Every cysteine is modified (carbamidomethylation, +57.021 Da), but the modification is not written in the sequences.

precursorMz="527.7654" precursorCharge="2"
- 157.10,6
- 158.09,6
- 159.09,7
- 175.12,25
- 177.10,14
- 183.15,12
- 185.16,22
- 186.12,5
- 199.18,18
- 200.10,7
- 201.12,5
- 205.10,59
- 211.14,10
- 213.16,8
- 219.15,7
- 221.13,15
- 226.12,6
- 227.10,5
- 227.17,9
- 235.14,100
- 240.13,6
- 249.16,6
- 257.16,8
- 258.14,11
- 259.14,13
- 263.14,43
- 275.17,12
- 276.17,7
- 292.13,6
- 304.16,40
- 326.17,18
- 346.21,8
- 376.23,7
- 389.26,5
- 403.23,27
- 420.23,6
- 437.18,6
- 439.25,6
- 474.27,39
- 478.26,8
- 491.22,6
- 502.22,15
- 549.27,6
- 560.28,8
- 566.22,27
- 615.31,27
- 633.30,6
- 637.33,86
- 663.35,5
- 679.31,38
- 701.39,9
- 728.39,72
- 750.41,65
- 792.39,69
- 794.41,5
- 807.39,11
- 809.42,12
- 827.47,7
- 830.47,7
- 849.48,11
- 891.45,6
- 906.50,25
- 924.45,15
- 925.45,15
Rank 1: YVLLEM[+15.9949]DR [very strong, 99%]
Mods: oxidation on M6
Elemental formula: C46H75N11O15S
Theoretical neutral mass: 1053.5165 Da
Precursor error: -0.2 ppm
Intensity explained: 38%
Bonds covered: 6 of 7
Order not shown by the fragments: M6-D7
Annotation: y1-17 = 158.09, y1 = 175.12, a2 = 235.14, b2 = 263.14, b3 = 376.23, y3 = 437.18, y4-64 = 502.22, y4 = 566.22, y5-64 = 615.31, y5 = 679.31, b6-64 = 701.39, y6-64 = 728.39, y6 = 792.39, y7 = 891.45
Probably mixed in: FGVIYAGAQK, charge 2, m/z 527.29; its peaks: b2 = 205.10, y2 = 275.17, b3 = 304.16, y3 = 346.21, y4 = 403.23, y5 = 474.27, y6 = 637.33, y7 = 750.41, y8 = 849.48, y9 = 906.50

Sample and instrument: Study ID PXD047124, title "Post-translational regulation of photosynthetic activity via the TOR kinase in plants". Origin (species): Nicotiana benthamiana. Sample conditions: material: leaf; treatment: biotin labelling; time: 30 min; extract: streptavidin enrichment of biotinylated proteins. Digestion of the proteins employed trypsin. Spectra from Q Exactive, fragmentation method HCD.